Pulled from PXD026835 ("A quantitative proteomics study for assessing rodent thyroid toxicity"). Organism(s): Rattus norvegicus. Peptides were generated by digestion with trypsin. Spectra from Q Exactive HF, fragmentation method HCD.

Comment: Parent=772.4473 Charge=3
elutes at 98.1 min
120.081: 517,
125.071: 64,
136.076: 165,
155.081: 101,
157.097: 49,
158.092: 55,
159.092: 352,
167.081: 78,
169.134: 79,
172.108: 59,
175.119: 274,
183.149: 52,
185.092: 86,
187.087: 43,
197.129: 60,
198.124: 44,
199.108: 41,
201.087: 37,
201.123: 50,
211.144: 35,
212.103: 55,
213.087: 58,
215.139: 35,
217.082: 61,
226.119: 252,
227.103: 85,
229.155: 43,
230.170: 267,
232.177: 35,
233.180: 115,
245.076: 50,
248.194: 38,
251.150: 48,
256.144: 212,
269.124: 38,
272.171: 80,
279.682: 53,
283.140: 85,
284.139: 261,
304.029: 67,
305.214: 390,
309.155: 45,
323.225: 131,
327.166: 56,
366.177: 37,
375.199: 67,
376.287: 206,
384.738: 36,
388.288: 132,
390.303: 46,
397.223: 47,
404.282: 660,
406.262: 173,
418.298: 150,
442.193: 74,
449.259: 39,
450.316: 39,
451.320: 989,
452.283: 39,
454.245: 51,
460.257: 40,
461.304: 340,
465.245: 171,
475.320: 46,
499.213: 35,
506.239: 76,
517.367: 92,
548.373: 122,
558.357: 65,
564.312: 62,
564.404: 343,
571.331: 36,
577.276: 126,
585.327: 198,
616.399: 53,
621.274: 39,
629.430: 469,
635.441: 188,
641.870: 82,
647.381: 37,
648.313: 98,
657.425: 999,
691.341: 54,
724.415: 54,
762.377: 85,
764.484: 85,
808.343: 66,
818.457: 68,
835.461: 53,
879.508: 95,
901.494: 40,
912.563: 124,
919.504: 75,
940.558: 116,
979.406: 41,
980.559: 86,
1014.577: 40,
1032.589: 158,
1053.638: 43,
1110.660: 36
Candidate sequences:
1) (+304.21)-VGPVPWLGPQTDEAIK(+304.21) | 99%
Modified residues: a TMTpro tag on the N-terminus and a TMTpro tag on K16; Formula: C95[13C]14H173N21[15N]4O29; Theoretical neutral mass: 2314.3182 Da; Matched intensity: 48%; Cleavages seen: 13 of 15; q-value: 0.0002; Neutral mass: 2314.320 Da; Residues the ladder does not order: P5-W6, P9-Q10
Peak assignments: b4 = 657.425, y1 = 451.320, b1 = 404.282, a4 = 629.430, tag ion = 305.214, imm(W) = 159.092, y2 = 564.404, b2 = 461.304, a1 = 376.287, y3 = 635.441, a6 = 912.563, b6 = 940.558, y5 = 879.508, y6 = 980.559, y4 = 764.484, int. GPQ = 283.140, y14-NH3++ = 919.504, int. PQTD = 442.193, b3 = 558.357, int. PQT = 327.166, int. PWLG = 454.245, int. PWL = 397.223, int. PQT-H2O = 309.155, b7 = 1053.638, b8 = 1110.660